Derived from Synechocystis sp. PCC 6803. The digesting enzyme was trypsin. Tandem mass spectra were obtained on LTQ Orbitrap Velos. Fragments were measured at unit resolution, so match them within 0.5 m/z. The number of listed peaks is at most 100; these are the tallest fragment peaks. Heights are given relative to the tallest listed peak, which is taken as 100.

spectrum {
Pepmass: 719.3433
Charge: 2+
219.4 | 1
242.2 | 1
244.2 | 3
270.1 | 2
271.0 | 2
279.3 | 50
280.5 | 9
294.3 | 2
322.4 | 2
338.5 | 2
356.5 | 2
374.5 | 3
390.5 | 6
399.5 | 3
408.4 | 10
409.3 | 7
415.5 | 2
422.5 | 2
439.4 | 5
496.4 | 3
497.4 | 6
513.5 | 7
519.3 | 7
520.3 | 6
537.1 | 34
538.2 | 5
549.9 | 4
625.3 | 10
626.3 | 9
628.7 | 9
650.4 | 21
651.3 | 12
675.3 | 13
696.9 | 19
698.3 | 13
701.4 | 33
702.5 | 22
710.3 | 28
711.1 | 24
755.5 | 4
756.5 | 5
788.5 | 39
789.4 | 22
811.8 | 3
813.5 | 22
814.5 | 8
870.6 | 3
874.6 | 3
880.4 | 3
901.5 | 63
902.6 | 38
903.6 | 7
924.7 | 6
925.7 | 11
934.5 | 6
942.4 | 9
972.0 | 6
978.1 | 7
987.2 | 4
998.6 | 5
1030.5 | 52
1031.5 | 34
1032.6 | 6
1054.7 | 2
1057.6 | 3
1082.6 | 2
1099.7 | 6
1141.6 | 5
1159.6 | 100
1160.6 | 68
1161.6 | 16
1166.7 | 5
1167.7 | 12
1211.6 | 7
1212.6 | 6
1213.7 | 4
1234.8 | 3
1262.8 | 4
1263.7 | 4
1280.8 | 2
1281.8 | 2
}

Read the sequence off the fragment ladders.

The precursor at m/z 719.3433, charge 2+, has a neutral mass of 1436.672 Da.

y series | from C-terminus | start H2O + H+ (19.018):
y2 279.3: +260.3 = tentatively E + M, or F + L/I, or L/I + M(+15.99), or P + Y, order unknown
y3 408.4: +129.1 = E
y4 537.1: +128.7 = E
y5 650.4: +113.3 = L/I
y6 813.5: +163.1 = Y
y7 942.4: +128.9 = E
y8 1057.6: +115.2 = D
y10 1211.6: +154.0 = tentatively G + P, order unknown
Last y ion to whole peptide (MH+): 226.1 = tentatively E + P, or L/I + L/I, order unknown

b ladder as read from the N-terminus, with a proton (1.007) as the base:
b 496.4: +495.4 = a gap that this step does not resolve
b 625.3: +128.9 = E
b 788.5: +163.2 = Y
b 901.5: +113.0 = L/I
b 1030.5: +129.0 = E
b 1159.6: +129.1 = E
End of the b ladder to MH+ - H2O: 260.1 = tentatively E + M, or F + L/I, or L/I + M(+15.99), or P + Y, order unknown

Result: (226.1 Da)(154.0 Da)DEYLEE(260.3 Da), incomplete where a mass is shown. Read L as L or I.

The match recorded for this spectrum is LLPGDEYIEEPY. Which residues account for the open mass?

Gap 226.1 -> LL (226.168)
Gap 154.0 -> PG (154.074)
Gap 260.3 -> PY (260.116)
Its calculated mass is 1436.671 Da, and the precursor gives 1436.672.

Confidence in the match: high
Labelled peaks: 279.3 [y2 +PY], 408.4 [y3 +E], 537.1 [y4 +E], 650.4 [y5 +I], 813.5 [y6 +Y], 942.4 [y7 +E], 1057.6 [y8 +D], 1211.6 [y10 +PG], 496.4 [b5], 625.3 [b6 +E], 788.5 [b7 +Y], 901.5 [b8 +I], 1030.5 [b9 +E], 1159.6 [b10 +E], 519.3 [y4-18], 1141.6 [b10-18], 710.3 [prec-18(2+)], 538.2 [y4 isotope], 651.3 [y5 isotope], 789.4 [b7 isotope], 814.5 [y6 isotope], 902.6 [b8 isotope], 1031.5 [b9 isotope], 1160.6 [b10 isotope], 1212.6 [y10 isotope]